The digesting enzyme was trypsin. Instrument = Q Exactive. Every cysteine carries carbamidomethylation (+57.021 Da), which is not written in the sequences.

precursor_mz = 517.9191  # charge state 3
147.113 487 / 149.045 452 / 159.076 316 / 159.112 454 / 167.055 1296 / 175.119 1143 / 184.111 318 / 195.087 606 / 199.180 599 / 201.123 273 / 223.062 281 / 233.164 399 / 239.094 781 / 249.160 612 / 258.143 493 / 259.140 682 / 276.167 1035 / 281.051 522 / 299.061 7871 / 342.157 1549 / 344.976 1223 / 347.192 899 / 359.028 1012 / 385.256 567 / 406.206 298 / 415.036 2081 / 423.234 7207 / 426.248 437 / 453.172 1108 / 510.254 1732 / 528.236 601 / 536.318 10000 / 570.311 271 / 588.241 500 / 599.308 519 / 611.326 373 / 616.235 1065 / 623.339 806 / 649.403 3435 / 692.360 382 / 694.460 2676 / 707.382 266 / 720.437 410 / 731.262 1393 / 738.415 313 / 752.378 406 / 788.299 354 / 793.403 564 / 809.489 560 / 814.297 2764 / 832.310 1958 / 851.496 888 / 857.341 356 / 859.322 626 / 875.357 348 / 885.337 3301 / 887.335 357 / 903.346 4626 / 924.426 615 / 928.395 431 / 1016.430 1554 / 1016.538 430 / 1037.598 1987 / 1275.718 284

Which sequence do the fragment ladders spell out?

A precursor at m/z 517.9191 with charge 3+ means a neutral mass of 1550.735 Da.

y ions read from the C-terminal end; the starting point is water plus a proton (19.018):
y1 175.119: +156.101 = R
y2 276.167: +101.048 = T
y3 423.234: +147.067 = F
y4 536.318: +113.084 = L/I
y5 649.403: +113.085 = L/I
y6 720.437: +71.034 = A
Subtracting the last y ion from MH+: 831.31 = a gap that this step does not resolve

Reading from the N-terminal end, the b series starts at a proton (1.007):
b? 453.172: +452.165 = a gap that this step does not resolve
b? 616.235: +163.063 = Y
b? 731.262: +115.027 = D
b? 832.310: +101.048 = T
b? 903.346: +71.036 = A
b? 1016.430: +113.084 = L/I

So far the sequence reads {452.165}YDTALLFTR, with masses in place of the unread parts. Read L as L or I.

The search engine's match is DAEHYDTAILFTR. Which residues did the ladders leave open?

DAEH accounts for the 452.165 gap (calc. 452.166).
The whole peptide comes to 1550.737 Da, against 1550.735 measured.

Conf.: almost certain
Peak annotations:
175.119	y1
276.167	y2
423.234	y3
536.318	y4
649.403	y5
720.437	y6
453.172	b4
616.235	b5
731.262	b6
832.310	b7
903.346	b8
1016.430	b9
259.140	y2-NH3
406.206	y3-NH3
814.297	b7-H2O
885.337	b8-H2O
159.076	a2
588.241	a5
875.357	a8